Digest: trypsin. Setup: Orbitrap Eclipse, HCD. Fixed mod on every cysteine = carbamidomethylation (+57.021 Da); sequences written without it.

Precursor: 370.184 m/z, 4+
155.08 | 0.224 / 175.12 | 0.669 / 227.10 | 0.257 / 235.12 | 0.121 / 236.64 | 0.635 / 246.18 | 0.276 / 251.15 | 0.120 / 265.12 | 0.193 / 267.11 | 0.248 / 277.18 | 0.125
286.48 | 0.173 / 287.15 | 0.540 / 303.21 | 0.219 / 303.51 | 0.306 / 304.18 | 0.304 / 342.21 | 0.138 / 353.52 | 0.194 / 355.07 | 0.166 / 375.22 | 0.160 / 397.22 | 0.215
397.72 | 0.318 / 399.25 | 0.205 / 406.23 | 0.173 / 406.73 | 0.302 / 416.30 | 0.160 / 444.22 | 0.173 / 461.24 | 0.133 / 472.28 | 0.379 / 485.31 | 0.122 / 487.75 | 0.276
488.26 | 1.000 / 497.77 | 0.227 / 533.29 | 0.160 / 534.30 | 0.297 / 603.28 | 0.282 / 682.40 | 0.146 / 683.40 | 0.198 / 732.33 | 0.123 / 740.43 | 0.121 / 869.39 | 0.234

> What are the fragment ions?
{"236.64": "y4²⁺", "246.18": "y2", "287.15": "b2-NH3", "304.18": "b2", "375.22": "y3", "444.22": "y11³⁺", "472.28": "y4", "488.26": "b4", "603.28": "b5", "732.33": "b6", "869.39": "b7"}

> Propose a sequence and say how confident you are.
FRPSDEHHPEVK [near certain]

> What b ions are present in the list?
b2, b4, b5, b6 and b7.